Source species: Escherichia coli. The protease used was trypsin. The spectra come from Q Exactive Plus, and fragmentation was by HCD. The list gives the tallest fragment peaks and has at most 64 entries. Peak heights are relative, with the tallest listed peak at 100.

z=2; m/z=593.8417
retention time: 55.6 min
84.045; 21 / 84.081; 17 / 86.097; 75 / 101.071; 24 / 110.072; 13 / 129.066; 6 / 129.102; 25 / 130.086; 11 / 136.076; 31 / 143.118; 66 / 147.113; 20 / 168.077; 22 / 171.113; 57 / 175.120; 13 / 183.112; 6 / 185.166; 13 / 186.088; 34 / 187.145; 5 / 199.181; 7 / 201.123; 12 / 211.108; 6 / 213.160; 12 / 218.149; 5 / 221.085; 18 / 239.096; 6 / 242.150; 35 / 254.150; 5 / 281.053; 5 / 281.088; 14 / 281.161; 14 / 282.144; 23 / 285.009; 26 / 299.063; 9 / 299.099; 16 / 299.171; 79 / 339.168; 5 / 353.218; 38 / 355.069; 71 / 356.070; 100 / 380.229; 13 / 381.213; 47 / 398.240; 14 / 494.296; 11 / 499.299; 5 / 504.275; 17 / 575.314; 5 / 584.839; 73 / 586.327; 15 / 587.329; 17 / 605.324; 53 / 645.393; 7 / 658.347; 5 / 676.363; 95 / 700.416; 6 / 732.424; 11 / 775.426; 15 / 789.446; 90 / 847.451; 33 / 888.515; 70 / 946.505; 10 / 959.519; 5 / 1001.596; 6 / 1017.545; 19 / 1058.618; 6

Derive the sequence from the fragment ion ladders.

From precursor m/z 593.8417 and charge 2+, the neutral mass comes to 1185.669 Da.

Reading from the C-terminal end, the y series starts at water plus a proton (19.018):
y1 147.113: +128.095 = K
y ion 504.275: +357.162 = a stretch that the mass alone does not identify
y ion 605.324: +101.049 = T
y ion 676.363: +71.039 = A
y ion 789.446: +113.083 = L/I
y ion 888.515: +99.069 = V
y ion 1001.596: +113.081 = L/I
y ion 1058.618: +57.022 = G
MH+ exceeds the last y ion by 128.06, corresponding to Q

Start at 1.007 (a proton) and follow the b series from the N-terminus:
b2 186.088: +185.081 = a gap that fits A + N, or G + Q (order open)
b3 299.171: +113.083 = L/I
b4 398.240: +99.069 = V

Reading, N- to C-terminus: QGLVLAT[gap 357.162]K (unresolved stretches are given as masses). I and L are not distinguished.

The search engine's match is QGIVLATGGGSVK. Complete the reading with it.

GGGSV weighs 357.165, for the gap of 357.162.
Total: 1185.672 Da calculated, 1185.669 Da from the precursor.

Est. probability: 0.99
Matched peaks: 84.045 (Q-NH3 immonium) | 84.081 (K-NH3 immonium) | 86.097 (L/I immonium) | 101.071 (a1) | 129.102 (y1-H2O) | 130.086 (y1-NH3) | 143.118 (int(GI-CO)) | 147.113 (y1) | 168.077 (b2-H2O) | 171.113 (int(GI)) | 185.166 (int(IV-CO)) | 186.088 (b2) | 213.160 (int(IV)) | 281.161 (b3-H2O) | 282.144 (b3-NH3) | 299.171 (b3) | 380.229 (b4-H2O) | 381.213 (b4-NH3) | 398.240 (b4) | 494.296 (b5-NH3) | 504.275 (y6) | 584.839 (prec-H2O++) | 605.324 (y7) | 658.347 (y8-H2O) | 676.363 (y8) | 789.446 (y9) | 888.515 (y10) | 1001.596 (y11) | 1058.618 (y12)